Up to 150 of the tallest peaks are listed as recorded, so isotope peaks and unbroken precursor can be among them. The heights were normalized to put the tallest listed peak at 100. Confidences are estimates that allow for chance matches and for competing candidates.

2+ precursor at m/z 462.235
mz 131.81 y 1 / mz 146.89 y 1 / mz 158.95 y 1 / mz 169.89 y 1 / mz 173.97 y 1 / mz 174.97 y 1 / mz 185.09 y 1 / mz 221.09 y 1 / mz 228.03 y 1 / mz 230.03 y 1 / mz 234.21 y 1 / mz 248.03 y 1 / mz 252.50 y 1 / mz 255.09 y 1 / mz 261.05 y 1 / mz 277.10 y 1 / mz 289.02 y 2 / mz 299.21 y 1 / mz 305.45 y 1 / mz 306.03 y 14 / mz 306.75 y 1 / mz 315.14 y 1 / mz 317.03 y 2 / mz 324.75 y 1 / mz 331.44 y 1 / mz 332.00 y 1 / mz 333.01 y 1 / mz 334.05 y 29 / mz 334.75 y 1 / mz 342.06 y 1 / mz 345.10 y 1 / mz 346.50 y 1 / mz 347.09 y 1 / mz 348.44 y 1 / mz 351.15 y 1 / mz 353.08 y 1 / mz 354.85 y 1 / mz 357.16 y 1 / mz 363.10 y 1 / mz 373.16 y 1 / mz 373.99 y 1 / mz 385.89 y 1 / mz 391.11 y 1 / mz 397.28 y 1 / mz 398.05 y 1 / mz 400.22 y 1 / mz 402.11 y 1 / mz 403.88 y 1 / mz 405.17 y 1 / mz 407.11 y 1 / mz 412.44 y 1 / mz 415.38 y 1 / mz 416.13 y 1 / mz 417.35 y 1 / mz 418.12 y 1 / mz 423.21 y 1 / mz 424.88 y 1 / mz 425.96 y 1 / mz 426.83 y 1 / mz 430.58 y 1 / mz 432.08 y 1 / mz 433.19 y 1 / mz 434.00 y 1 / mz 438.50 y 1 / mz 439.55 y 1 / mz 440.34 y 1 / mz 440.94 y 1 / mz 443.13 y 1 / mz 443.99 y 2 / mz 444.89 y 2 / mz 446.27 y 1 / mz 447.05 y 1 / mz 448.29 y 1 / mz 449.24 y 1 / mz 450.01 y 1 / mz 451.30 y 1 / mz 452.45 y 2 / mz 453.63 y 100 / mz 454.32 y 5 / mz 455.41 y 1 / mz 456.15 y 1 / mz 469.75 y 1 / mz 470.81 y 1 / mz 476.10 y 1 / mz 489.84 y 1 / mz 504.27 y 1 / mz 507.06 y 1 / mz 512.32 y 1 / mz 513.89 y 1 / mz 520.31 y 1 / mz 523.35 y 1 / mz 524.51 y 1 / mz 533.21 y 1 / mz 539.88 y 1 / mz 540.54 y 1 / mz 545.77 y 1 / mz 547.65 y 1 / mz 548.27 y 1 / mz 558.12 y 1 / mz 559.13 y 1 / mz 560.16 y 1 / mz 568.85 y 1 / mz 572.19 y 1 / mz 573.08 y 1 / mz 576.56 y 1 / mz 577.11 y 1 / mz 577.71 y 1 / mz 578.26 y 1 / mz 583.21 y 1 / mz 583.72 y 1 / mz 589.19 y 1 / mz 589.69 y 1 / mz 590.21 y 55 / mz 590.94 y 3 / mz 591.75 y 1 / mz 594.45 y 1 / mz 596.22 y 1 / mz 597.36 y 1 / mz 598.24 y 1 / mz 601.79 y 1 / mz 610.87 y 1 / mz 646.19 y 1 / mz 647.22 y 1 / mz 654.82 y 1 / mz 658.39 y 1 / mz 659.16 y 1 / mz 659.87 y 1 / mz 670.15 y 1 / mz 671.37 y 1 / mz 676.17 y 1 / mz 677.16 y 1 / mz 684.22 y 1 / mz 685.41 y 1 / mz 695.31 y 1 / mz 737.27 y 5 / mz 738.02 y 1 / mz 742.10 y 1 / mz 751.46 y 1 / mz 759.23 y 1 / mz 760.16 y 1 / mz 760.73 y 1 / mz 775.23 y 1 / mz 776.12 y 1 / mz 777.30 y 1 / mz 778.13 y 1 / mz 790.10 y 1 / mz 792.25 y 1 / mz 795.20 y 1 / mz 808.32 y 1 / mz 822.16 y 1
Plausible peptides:
#1 DAM[+15.9949]RSVTK (probable)
Theoretical neutral mass: 922.4542 Da; Backbone bonds with an ion: 2 of 7; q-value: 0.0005; Protein: Probable ATP-dependent RNA helicase DDX56 (DDX56, Q9NY93); Organism: Homo sapiens; Neutral mass: 922.455 Da
Matched peaks: y5+ at 590.21 | y6+ at 737.27 | b3+ at 334.05 | a3+ at 306.03

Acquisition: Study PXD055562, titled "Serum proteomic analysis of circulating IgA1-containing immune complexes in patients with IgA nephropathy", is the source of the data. Sample origin: Homo sapiens. Sample conditions: material: blood serum; extract: polymeric IgA1 fraction. Peptides were generated by digestion with trypsin. Measured on LTQ Orbitrap Velos. Fragments were measured at unit resolution, so match them within 0.5 m/z.